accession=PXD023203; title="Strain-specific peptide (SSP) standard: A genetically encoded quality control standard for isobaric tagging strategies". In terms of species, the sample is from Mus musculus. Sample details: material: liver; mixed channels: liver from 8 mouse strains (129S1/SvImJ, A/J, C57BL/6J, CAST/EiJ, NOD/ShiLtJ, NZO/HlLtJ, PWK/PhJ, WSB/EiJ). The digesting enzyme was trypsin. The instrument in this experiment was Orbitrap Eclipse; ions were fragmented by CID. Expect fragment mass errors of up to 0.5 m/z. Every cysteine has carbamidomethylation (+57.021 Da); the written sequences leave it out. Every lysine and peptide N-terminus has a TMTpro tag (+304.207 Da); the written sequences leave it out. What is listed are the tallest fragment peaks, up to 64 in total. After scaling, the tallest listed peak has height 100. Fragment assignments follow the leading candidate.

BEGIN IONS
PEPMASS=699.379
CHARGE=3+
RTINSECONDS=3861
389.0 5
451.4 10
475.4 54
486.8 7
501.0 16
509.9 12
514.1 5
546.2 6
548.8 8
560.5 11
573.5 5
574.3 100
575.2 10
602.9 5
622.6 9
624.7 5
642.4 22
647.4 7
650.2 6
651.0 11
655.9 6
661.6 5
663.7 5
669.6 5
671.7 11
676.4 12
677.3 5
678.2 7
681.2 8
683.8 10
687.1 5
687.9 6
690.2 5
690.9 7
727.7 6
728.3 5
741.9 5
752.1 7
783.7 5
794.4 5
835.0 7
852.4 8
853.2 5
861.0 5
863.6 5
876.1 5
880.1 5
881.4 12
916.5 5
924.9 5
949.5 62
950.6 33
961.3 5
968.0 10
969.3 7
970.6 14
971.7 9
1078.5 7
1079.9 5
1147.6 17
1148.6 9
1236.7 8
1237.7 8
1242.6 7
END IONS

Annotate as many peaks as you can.
y5 = 642.4 | y8 +PPL = 949.5 | y8++ = 475.4 | y9 +E = 1078.5 | y15++ = 861.0 | b4 = 647.4 | b5 +F = 794.4 | b6 +S = 881.4 | b7++ +H = 509.9 | b8 +E = 1147.6 | b8++ = 574.3 | b10++ +PP = 671.7 | b6-H2O = 863.6 | y8 isotope = 950.6 | b8 isotope = 1148.6

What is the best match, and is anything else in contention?
AGLTFSHEPPLPQNQR (confident)

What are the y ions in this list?
y5, y8, y9 and y15.

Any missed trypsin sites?
There are none.

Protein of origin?
Protein MON2 homolog (Mon2, Q80TL7), residues 843 to 858.

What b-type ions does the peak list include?
b4, b5, b6, b7, b8 and b10.